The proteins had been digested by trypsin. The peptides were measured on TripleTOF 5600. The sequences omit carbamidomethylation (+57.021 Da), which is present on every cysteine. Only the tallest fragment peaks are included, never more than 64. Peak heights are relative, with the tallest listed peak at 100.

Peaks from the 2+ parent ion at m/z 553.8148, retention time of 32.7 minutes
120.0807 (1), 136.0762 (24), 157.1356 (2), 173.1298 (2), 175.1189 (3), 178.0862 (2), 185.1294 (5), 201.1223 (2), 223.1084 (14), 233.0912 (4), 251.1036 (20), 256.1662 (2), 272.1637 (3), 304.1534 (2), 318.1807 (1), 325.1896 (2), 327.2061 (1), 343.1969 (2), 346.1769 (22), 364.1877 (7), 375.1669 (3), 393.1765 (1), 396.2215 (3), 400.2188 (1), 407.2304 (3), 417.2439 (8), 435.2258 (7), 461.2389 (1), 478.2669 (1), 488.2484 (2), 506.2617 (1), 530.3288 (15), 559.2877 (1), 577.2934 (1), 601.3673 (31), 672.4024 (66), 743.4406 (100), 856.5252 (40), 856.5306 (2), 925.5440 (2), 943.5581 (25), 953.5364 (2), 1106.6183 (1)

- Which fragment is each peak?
  y7 at 743.4406; y6 at 672.4024; y8 at 856.5252; y5 at 601.3673; y9 at 943.5581; immonium Y at 136.0762; b3-H2O at 346.1769; b2 at 251.1036; y4 at 530.3288; a2 at 223.1084; y3 at 417.2439; b3 at 364.1877; b4 at 435.2258; IA internal at 185.1294; b2-H2O at 233.0912; a4 at 407.2304; y1 at 175.1189; SIAA internal at 343.1969; IAA internal at 256.1662; SI internal at 201.1223; b5-H2O at 488.2484; SI-CO internal at 173.1298; y9-H2O at 925.5440; b5 at 506.2617; b6-H2O at 559.2877; y3-NH3 at 400.2188; precursor at 1106.6183; b6 at 577.2934; a5 at 478.2669

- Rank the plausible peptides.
  YSIAAAIIER
Probability correct: 99%

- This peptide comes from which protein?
  Protease inhibitor protein (E5676_scaffold434G001230, A0A5A7U228), residues 21 to 30.

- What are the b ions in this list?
  b2, b3, b4, b5 and b6.

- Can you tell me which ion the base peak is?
  The peak at m/z 743.4406 comes from y7, that is, the last 7 residues (AAAIIER), charge 1+.

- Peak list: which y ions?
  y1, y3, y4, y5, y6, y7, y8 and y9.